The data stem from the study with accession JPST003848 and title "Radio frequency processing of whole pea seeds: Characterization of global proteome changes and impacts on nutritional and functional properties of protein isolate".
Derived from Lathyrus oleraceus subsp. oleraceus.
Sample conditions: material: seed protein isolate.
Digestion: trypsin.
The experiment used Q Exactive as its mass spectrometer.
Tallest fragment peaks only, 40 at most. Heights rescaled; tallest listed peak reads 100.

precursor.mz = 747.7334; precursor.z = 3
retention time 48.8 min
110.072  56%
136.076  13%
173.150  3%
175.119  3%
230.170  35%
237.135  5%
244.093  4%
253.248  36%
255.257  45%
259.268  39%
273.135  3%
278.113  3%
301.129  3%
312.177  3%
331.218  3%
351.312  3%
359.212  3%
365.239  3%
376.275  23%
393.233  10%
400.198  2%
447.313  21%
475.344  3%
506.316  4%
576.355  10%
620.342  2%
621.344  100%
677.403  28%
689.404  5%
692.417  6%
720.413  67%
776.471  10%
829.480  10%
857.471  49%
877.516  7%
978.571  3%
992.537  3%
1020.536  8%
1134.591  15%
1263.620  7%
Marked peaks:
m/z 376.275: y1
m/z 447.313: y2
m/z 576.355: y3
m/z 677.403: y4
m/z 776.471: y5
m/z 877.516: y6
m/z 978.571: y7
m/z 393.233: b1
m/z 506.316: b2
m/z 621.344: b3
m/z 720.413: b4
m/z 857.471: b5
m/z 1020.536: b6
m/z 1263.620: b8
m/z 365.239: a1
m/z 692.417: a4
m/z 829.480: a5
m/z 992.537: a6
m/z 237.135: int VH
m/z 244.093: int NE
m/z 273.135: int HY-CO
m/z 278.113: int YN
m/z 301.129: int HY
m/z 400.198: int VHY
m/z 110.072: H immonium
m/z 136.076: Y immonium
m/z 230.170: cleaved tag
Interpretation: [TMT6plex]-YIDVHYNETTVTEAK[TMT6plex]
Match probability: 0.99
Calculated mass: 2240.1731 Da
Error: +2.4 ppm
Intensity explained: 75%
Cleavages seen: 13 of 14
Neutral mass: 2240.178 Da
Order taken from the database: N7-E8